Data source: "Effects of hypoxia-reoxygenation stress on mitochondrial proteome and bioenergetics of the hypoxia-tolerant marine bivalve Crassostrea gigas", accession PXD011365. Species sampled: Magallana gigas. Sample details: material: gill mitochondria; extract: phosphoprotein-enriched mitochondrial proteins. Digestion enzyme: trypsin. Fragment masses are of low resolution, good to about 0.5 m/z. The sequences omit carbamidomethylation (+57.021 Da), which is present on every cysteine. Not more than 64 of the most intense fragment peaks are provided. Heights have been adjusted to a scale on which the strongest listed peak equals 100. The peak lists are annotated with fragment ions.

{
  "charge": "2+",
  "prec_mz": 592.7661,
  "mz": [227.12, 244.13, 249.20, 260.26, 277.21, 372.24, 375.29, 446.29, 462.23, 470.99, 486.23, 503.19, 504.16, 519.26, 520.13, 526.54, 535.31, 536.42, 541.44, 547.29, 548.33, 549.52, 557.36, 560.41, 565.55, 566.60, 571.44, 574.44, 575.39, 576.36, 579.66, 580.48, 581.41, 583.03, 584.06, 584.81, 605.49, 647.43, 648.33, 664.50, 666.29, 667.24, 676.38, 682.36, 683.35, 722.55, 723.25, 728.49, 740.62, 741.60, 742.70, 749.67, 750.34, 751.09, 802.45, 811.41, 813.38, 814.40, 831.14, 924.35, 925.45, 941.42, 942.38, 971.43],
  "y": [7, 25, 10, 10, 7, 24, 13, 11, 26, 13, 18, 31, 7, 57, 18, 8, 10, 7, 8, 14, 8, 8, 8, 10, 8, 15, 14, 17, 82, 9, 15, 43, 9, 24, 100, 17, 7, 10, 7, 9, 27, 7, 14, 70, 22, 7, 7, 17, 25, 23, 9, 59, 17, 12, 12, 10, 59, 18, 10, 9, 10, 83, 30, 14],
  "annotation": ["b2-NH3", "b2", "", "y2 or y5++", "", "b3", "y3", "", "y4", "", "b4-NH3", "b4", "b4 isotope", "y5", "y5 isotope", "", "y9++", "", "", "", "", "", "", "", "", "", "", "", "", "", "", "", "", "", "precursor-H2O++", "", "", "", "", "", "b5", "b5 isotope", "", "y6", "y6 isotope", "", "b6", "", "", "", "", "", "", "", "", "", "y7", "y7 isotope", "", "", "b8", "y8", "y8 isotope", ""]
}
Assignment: DQQMYGSDLK - 0.99
Chemical formula: C49H77N13O19S; Calculated mass: 1183.5179 Da; Share of listed intensity explained: 52%; Cleavages seen: 8 of 9; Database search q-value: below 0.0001; Observed mass: 1183.518 Da; Stretches of unproven order: L9-K10